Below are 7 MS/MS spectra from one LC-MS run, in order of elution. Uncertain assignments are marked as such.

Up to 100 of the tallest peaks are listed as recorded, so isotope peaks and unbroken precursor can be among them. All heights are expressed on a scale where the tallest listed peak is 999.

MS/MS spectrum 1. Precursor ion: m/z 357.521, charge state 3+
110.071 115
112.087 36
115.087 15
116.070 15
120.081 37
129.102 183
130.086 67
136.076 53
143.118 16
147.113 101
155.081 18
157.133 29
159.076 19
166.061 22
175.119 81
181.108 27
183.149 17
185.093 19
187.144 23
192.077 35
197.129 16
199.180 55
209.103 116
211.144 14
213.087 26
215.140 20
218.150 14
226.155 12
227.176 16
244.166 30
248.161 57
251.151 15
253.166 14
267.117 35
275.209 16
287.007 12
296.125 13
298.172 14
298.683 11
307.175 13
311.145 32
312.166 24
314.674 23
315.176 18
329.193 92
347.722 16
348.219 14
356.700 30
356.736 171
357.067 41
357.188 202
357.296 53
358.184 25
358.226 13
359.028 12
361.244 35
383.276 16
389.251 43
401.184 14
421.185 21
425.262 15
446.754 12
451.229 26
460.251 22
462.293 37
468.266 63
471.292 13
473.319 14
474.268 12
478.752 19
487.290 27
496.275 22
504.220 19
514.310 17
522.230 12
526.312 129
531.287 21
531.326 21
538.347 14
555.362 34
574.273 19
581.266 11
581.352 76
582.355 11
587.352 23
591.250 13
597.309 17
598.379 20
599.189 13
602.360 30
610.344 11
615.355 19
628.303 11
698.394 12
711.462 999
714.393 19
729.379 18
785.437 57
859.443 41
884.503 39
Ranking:
- AHPDTSTLTK - high
Bond coverage: 7 of 9
Interpreted peaks:
m/z 147.113: y1
m/z 248.161: y2
m/z 361.244: y3
m/z 462.293: y4
m/z 209.103: b2
m/z 421.185: b4
m/z 522.230: b5
m/z 129.102: y1-H2O
m/z 130.086: y1-NH3
m/z 116.070: y2-NH3^2
m/z 504.220: b5-H2O
m/z 591.250: b6-H2O
m/z 181.108: a2
m/z 110.071: Imm-H

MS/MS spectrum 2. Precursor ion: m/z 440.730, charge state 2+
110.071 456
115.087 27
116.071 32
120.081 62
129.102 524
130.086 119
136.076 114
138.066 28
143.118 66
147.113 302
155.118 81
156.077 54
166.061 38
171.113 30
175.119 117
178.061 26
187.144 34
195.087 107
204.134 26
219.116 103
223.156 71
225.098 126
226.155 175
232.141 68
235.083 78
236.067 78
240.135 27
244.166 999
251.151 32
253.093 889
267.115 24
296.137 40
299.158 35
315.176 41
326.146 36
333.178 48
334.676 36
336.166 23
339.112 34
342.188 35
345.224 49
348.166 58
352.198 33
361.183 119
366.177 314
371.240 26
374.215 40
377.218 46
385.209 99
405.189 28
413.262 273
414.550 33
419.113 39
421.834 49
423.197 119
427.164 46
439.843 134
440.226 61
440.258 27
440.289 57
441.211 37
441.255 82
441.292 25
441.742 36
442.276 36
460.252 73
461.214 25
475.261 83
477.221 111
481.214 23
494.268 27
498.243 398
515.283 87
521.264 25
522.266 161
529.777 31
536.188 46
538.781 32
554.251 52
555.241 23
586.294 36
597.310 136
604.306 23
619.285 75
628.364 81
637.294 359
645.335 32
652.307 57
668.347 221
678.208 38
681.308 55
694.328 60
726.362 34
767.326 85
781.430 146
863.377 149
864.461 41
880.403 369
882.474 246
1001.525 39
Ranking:
- DHIGVDPK - high
Bond coverage: 6 of 7
Interpreted peaks:
m/z 147.113: y1
m/z 244.166: y2
m/z 515.283: y5
m/z 628.364: y6
m/z 253.093: b2
m/z 366.177: b3
m/z 423.197: b4
m/z 522.266: b5
m/z 637.294: b6
m/z 129.102: y1-H2O
m/z 130.086: y1-NH3
m/z 226.155: y2-H2O
m/z 235.083: b2-H2O
m/z 348.166: b3-H2O
m/z 405.189: b4-H2O
m/z 619.285: b6-H2O
m/z 225.098: a2
m/z 494.268: a5
m/z 143.118: int(IG-CO)
m/z 171.113: int(IG)
m/z 223.156: int(HI-CO)
m/z 251.151: int(HI)
m/z 385.209: int(IGVD)
m/z 110.071: Imm-H

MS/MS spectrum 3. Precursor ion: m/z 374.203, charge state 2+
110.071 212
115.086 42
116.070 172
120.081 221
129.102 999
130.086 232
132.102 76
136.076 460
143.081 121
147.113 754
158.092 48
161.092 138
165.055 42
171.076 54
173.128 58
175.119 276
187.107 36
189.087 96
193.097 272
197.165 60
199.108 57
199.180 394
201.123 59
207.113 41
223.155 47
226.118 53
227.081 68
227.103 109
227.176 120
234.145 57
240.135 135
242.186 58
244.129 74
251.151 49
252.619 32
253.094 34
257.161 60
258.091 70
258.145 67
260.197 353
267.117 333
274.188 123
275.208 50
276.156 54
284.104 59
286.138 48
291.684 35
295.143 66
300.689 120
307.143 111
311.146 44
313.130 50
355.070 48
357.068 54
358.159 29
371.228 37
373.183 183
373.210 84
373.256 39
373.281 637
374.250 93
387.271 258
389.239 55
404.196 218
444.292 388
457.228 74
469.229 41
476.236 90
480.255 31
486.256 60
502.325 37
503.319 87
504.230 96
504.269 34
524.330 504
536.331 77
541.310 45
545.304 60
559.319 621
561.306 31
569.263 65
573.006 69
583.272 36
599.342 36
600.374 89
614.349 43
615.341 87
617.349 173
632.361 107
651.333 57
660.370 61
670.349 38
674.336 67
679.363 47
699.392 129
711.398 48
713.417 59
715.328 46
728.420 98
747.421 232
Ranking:
- STDGLVR - high
Bond coverage: 6 of 6
Interpreted peaks:
m/z 175.119: y1
m/z 274.188: y2
m/z 387.271: y3
m/z 444.292: y4
m/z 559.319: y5
m/z 660.370: y6
m/z 189.087: b2
m/z 158.092: y1-NH3
m/z 257.161: y2-NH3
m/z 541.310: y5-H2O
m/z 171.076: b2-H2O
m/z 161.092: a2

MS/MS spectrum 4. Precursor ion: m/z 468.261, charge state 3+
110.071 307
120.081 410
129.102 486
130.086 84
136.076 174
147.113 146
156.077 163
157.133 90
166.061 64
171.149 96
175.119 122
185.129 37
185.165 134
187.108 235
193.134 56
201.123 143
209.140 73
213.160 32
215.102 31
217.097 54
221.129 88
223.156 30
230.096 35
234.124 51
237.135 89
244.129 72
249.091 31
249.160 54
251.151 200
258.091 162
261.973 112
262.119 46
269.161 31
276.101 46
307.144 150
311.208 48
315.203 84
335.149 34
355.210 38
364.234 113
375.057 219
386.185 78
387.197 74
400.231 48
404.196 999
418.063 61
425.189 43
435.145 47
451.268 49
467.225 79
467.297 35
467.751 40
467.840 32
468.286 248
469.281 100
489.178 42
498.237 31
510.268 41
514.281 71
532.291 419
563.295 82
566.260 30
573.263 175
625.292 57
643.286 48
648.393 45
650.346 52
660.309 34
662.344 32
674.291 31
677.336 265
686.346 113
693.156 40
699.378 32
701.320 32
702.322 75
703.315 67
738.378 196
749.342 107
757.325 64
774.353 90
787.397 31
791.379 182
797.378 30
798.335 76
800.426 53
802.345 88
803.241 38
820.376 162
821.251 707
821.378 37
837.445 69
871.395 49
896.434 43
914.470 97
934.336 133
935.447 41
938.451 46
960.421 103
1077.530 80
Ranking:
- VILYNTSEAHKK - medium
Interpreted peaks:
m/z 147.113: y1
m/z 699.378: y6
m/z 800.426: y7
m/z 914.470: y8
m/z 1077.530: y9
m/z 213.160: b2
m/z 129.102: y1-H2O
m/z 130.086: y1-NH3
m/z 185.165: a2
m/z 110.071: Imm-H
m/z 136.076: Imm-Y

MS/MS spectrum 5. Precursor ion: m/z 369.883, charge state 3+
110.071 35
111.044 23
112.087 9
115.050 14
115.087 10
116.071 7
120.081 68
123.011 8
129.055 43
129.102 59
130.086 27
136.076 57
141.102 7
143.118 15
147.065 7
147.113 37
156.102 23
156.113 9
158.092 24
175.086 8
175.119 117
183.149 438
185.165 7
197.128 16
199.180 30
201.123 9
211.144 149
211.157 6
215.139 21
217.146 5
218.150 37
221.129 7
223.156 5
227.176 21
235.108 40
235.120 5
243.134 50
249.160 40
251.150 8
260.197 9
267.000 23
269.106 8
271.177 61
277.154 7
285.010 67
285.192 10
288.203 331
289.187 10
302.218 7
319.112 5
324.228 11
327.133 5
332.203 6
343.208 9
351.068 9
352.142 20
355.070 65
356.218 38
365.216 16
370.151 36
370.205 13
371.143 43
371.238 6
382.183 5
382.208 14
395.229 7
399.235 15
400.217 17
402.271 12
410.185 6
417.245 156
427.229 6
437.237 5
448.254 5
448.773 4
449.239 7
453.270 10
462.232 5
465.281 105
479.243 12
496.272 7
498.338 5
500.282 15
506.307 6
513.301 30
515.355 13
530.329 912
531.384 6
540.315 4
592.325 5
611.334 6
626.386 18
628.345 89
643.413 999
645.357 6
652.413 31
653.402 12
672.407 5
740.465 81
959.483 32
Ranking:
- GGPLMHIIAAK - fairly high
Bond coverage: 8 of 10
Interpreted peaks:
m/z 147.113: y1
m/z 218.150: y2
m/z 289.187: y3
m/z 402.271: y4
m/z 515.355: y5
m/z 652.413: y6
m/z 448.773: y8^2
m/z 115.050: b2
m/z 129.102: y1-H2O
m/z 130.086: y1-NH3
m/z 201.123: y2-NH3
m/z 271.177: y3-H2O
m/z 110.071: Imm-H

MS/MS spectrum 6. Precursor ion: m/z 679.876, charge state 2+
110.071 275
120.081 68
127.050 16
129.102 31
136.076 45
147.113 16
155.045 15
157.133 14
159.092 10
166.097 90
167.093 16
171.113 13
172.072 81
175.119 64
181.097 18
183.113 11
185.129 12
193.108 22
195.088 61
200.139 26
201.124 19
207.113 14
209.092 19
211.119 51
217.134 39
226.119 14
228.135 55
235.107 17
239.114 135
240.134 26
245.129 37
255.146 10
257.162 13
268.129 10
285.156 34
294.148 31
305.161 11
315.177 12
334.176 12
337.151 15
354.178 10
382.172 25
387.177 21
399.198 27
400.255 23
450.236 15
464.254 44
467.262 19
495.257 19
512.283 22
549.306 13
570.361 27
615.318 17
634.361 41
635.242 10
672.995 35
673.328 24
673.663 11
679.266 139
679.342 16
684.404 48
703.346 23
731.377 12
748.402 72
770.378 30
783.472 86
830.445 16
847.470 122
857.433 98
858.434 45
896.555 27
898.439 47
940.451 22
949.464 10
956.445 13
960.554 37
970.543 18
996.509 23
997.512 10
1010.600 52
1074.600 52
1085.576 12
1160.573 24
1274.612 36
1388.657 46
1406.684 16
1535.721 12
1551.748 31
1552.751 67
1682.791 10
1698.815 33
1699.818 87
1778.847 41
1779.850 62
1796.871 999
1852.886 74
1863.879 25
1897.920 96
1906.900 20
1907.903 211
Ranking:
- GNINIVNGLGLM[Oxidation]K - high
Bond coverage: 9 of 12
Interpreted peaks:
m/z 147.113: y1
m/z 294.148: y2
m/z 464.254: y4
m/z 634.361: y6
m/z 748.402: y7
m/z 847.470: y8
m/z 960.554: y9
m/z 1074.600: y10
m/z 172.072: b2
m/z 285.156: b3
m/z 399.198: b4
m/z 512.283: b5
m/z 129.102: y1-H2O
m/z 400.255: y4-CH4SO
m/z 570.361: y6-CH4SO
m/z 684.404: y7-CH4SO
m/z 731.377: y7-NH3
m/z 783.472: y8-CH4SO
m/z 830.445: y8-NH3
m/z 896.555: y9-CH4SO
m/z 1010.600: y10-CH4SO
m/z 155.045: b2-NH3
m/z 268.129: b3-NH3
m/z 382.172: b4-NH3
m/z 495.257: b5-NH3
m/z 257.162: a3

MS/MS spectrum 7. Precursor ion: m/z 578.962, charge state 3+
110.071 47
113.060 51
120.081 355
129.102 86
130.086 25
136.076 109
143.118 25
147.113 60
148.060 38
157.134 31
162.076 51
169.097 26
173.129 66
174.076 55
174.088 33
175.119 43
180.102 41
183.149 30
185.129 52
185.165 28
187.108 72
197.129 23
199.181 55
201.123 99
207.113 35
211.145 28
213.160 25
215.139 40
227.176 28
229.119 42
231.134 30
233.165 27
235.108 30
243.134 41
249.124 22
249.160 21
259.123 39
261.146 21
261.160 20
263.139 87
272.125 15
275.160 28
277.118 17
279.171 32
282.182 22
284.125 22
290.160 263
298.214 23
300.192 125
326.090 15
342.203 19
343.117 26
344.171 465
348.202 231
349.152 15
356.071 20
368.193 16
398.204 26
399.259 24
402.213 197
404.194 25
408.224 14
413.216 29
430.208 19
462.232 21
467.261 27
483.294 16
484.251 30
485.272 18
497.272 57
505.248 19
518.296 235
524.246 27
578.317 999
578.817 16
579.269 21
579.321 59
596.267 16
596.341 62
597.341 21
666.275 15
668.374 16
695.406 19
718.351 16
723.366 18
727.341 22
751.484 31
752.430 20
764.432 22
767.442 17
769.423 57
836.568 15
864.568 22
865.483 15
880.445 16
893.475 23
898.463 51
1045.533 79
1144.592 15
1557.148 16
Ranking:
- NSFLEVFETALAHEK - high
Bond coverage: 10 of 14
Interpreted peaks:
m/z 147.113: y1
m/z 413.216: y3
m/z 207.113: y3^2
m/z 484.251: y4
m/z 668.374: y6
m/z 769.423: y7
m/z 898.463: y8
m/z 1045.533: y9
m/z 1144.592: y10
m/z 349.152: b3
m/z 462.232: b4
m/z 129.102: y1-H2O
m/z 130.086: y1-NH3
m/z 880.445: y8-H2O
m/z 174.088: a2
m/z 342.203: int(LEV)
m/z 110.071: Imm-H
m/z 120.081: Imm-F

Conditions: The protease here was trypsin. Acquisition was done on Orbitrap Exploris 480.